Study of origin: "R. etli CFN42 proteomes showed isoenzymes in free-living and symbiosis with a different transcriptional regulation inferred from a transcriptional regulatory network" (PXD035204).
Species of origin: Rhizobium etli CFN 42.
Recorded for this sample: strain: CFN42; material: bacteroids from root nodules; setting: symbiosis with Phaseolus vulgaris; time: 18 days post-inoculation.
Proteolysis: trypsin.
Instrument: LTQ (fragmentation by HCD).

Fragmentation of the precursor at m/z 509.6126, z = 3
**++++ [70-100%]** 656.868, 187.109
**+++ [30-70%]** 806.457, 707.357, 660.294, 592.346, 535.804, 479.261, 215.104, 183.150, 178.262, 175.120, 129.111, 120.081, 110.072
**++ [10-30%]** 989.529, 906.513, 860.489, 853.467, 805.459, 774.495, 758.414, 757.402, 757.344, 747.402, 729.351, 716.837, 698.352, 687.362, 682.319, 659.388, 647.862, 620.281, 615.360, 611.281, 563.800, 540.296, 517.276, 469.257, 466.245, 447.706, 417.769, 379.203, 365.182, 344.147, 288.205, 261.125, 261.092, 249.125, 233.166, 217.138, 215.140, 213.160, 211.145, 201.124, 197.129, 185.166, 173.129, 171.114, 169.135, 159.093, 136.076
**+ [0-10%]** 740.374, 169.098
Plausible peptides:
1) DVELLSIPEAERR (99%)
Mods: none
Molecular formula: C65H111N19O23
Calculated monoisotopic mass: 1525.8100 Da
Mass error: +3.9 ppm
Matched intensity: 30%
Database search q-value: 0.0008
Source protein: N-acetyl-gamma-glutamyl-phosphate reductase (argC, Q2K9W7)
Position in protein: 27-39
Order not shown by the fragments: D1-V2, S6-I7, P8-R12
Fragment annotation:
175.12	y1+
187.11	a2+
215.10	b2+
344.15	b3+
379.20	y6++
479.26	y8++
535.80	y9++
592.35	y10++
647.86	y11-H2O++
656.87	y11++
740.37	y6-NH3+
757.40	y6+